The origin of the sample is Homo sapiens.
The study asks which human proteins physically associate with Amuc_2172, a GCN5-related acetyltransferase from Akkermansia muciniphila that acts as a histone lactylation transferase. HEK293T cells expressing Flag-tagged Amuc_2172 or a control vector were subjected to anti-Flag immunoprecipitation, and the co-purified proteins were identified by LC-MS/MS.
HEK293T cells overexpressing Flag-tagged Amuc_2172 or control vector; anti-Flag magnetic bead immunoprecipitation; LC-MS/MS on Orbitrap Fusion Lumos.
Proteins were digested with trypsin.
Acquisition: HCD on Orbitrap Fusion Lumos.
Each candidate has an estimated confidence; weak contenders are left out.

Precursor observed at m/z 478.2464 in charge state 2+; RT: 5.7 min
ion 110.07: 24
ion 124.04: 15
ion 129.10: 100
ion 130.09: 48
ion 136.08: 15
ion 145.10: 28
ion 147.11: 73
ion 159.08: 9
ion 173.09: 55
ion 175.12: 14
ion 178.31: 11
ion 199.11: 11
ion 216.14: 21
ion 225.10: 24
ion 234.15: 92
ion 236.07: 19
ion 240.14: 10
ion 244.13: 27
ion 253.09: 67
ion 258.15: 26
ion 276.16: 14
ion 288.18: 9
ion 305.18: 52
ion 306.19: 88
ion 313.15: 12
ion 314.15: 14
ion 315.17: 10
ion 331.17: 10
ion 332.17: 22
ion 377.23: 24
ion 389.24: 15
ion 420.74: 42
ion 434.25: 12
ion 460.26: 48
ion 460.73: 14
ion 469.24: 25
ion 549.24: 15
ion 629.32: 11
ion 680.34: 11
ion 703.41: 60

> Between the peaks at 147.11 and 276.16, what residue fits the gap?
Subtraction gives 129.05, which matches the residue mass of glutamate (E) (129.04).

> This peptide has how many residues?
Residues: 8.

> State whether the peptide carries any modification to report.
No reportable modification.

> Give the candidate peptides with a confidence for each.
{"DHGKELEK": "firm"}

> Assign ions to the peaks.
imm H 110.07 | y1-H2O 129.10 | y1-NH3 130.09 | y1 147.11 | a2 225.10 | b2 253.09 | y2-H2O 258.15 | y2 276.16 | int. GKE 315.17 | y3 389.24 | y7++ 420.74 | parent-H2O++ 469.24 | b5-H2O 549.24 | b6 680.34 | y6 703.41